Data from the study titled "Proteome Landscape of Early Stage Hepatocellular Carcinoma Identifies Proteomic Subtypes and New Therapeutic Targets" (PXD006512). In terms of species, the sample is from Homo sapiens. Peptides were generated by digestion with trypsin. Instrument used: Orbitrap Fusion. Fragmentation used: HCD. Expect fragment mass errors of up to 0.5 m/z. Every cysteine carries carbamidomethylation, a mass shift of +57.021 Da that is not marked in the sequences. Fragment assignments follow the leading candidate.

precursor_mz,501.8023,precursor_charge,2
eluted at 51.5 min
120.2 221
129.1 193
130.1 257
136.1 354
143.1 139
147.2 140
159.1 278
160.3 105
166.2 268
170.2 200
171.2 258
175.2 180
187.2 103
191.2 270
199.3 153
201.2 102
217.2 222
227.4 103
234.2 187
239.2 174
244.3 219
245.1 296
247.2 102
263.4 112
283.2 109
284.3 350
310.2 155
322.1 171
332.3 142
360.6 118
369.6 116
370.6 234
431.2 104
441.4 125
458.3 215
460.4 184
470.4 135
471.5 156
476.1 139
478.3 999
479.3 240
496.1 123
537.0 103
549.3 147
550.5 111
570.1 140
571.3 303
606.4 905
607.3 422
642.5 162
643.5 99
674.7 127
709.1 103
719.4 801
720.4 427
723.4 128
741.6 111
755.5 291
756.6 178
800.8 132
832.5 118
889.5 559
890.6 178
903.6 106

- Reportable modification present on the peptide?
  No reportable modification.

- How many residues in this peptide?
  The peptide is 10 residues long.

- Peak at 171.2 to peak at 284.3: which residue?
  Difference 113.1, in line with leucine or isoleucine (L/I) (residue mass 113.1).

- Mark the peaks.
  120.2 [imm(F)] | 130.1 [y1-NH3] | 143.1 [a2] | 147.2 [y1] | 171.2 [b2] | 217.2 [y2-NH3] | 234.2 [y2] | 284.3 [b3] | 478.3 [y4] | 479.3 [y4 iso1] | 549.3 [y5] | 606.4 [y6] | 607.3 [y6 iso1] | 719.4 [y7] | 720.4 [y7 iso1] | 832.5 [y8] | 889.5 [y9] | 890.6 [y9 iso1]

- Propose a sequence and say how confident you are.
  {"IGIIGAPFSK": "near certain"}

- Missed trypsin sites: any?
  There are none.

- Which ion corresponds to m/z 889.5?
  The peak at m/z 889.5 is assigned to y9, which represents the last 9 residues (GIIGAPFSK), charge 1+.